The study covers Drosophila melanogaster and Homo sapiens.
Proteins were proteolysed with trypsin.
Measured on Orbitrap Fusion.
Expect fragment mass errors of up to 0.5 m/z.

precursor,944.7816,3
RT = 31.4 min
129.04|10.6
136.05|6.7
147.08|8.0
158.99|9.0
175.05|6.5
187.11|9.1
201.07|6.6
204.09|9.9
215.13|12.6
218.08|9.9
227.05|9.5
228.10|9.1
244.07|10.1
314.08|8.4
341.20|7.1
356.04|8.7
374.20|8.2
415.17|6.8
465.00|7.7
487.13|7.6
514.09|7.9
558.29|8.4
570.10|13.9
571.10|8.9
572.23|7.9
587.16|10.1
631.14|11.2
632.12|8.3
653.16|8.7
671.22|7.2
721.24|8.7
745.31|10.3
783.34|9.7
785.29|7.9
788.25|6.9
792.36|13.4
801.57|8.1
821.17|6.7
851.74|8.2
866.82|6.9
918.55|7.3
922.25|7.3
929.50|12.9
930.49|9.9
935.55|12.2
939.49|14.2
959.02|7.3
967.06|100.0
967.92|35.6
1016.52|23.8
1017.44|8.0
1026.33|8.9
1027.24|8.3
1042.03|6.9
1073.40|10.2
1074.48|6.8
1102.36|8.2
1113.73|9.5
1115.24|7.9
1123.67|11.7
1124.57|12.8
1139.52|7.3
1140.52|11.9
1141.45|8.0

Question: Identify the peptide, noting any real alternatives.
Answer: GMQGNVTLVPEESEDMWHAYNLIAK, 0.99

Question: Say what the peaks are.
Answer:
129.04,y1-H2O
136.05,immonium Y
147.08,y1
158.99,immonium W
201.07,y2-NH3
218.08,y2
314.08,y3-NH3
356.04,b4-H2O
374.20,b4
558.29,y5
587.16,b6
671.22,b7-NH3
721.24,y6
783.34,b8-H2O
792.36,y7
918.55,y15++
929.50,y8
930.49,y8 isotope
967.06,y16++
1016.52,y17++
1073.40,y18++
1123.67,y19++

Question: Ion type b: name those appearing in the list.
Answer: b4 and b6.

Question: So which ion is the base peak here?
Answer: Assignment for m/z 967.06: y16++, i.e. the last 16 residues (PEESEDMWHAYNLIAK), charge 2+.

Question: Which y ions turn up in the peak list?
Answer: y1, y2, y5, y6, y7, y8, y15, y16, y17, y18 and y19.

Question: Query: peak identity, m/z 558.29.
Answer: Ion: y5. m/z: 558.29. Corresponds to the last 5 residues (NLIAK), charge 1+.